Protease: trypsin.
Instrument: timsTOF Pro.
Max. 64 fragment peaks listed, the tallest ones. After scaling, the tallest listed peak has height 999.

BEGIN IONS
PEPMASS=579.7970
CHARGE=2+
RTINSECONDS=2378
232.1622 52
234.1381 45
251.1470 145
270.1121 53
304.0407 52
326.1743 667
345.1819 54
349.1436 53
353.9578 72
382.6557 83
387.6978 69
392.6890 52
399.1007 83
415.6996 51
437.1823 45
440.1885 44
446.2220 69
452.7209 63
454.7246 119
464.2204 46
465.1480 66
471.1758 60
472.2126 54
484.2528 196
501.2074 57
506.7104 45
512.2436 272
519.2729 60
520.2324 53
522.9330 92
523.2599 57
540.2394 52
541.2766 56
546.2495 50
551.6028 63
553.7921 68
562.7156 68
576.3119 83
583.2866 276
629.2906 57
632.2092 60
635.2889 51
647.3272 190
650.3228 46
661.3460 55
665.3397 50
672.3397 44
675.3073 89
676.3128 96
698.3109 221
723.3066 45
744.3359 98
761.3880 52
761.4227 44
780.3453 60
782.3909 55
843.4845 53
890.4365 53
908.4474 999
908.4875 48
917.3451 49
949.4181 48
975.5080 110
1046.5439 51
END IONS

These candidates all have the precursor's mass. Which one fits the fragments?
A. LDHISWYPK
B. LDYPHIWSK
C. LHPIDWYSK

Best fit: C

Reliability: strong, 95%
Fragment ions: 251.15 [b2]; 437.18 [internal WYS]; 446.22 [y7-NH3++]; 454.72 [y7++]; 523.26 [y8++]; 576.31 [b5]; 583.29 [y4]; 675.31 [internal PIDWY]; 698.31 [y5]; 890.44 [y7-H2O]; 908.45 [y7]